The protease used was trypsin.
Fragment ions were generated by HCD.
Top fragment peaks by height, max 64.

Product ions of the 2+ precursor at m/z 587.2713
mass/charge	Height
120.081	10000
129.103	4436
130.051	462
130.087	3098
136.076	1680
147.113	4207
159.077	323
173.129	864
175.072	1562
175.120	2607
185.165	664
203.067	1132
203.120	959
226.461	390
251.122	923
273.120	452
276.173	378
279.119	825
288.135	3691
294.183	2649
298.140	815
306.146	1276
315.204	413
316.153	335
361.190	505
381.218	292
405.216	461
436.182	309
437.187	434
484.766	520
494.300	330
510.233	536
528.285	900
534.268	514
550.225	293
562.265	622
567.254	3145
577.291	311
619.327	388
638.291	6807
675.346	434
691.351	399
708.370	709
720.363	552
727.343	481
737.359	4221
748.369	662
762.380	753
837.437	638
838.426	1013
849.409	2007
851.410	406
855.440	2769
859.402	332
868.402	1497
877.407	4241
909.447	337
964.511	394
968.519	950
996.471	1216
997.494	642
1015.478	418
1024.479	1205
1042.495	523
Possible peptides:
1) GTFMVAGGYDR (confidence 99%)
Mass error: -0.3 ppm
Intensity explained: 45%
Backbone bonds with an ion: 7 of 10
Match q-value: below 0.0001
Measured neutral mass: 1172.528 Da
Stretches of unproven order: G1-T2, G8-D10
Ion assignments:
ion	m/z
imm F	120.08
imm Y	136.08
b2	159.08
y1	175.12
int FM-CO	251.12
y2-NH3	273.12
int FM	279.12
b3-H2O	288.14
b3	306.15
y3-NH3	436.18
b4	437.19
y4	510.23
y5-NH3	550.23
y5	567.25
y6	638.29
y7	737.36
y8	868.40
y9	1015.48
Further peaks fit a co-eluting peptide: DSIFREEFK, charge 2, m/z 585.79; its peaks: y1 147.11, b2 203.07, y2 294.18, b3 316.15, y5 708.37, b6 748.37, y6 855.44, b7 877.41, y7 968.52, b8 1024.48